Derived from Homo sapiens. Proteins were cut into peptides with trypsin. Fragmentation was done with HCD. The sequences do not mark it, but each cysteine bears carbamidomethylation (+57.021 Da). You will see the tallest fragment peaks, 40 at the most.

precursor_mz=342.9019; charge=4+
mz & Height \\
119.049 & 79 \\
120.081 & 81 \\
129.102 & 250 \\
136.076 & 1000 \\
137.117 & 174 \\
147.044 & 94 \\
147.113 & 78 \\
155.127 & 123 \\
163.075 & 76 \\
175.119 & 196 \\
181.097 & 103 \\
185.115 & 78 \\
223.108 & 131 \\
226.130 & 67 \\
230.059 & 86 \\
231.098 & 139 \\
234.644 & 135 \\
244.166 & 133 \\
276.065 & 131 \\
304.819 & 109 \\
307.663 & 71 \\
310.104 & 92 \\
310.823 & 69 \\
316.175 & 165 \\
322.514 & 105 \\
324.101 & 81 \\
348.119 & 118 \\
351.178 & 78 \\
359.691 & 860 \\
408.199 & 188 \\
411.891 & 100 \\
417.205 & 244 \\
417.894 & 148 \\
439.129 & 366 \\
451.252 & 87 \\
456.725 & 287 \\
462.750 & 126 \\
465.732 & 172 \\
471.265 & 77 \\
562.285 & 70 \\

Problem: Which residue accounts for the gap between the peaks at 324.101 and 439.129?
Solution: Between the peaks lies a gap of 115.028, matching aspartate (D), for which the residue mass is 115.027.

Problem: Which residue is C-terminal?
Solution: R, arginine.

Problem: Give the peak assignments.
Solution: 136.076 (imm Y); 175.119 (y1); 226.130 (y3-NH3++); 234.644 (y3++); 276.065 (int(CD)); 307.663 (y4-NH3++); 310.823 (y7+++); 316.175 (y4++); 324.101 (b2); 351.178 (y5-NH3++); 359.691 (y5++); 408.199 (y6-H2O++); 417.205 (y6++); 439.129 (b3); 451.252 (y3-NH3); 456.725 (y7-H2O++); 465.732 (y7++)

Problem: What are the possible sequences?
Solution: YCDPDSYHRR
Confidence in the match: near certain
Other contenders: -

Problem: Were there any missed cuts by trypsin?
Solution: Uncut after R9; total 1.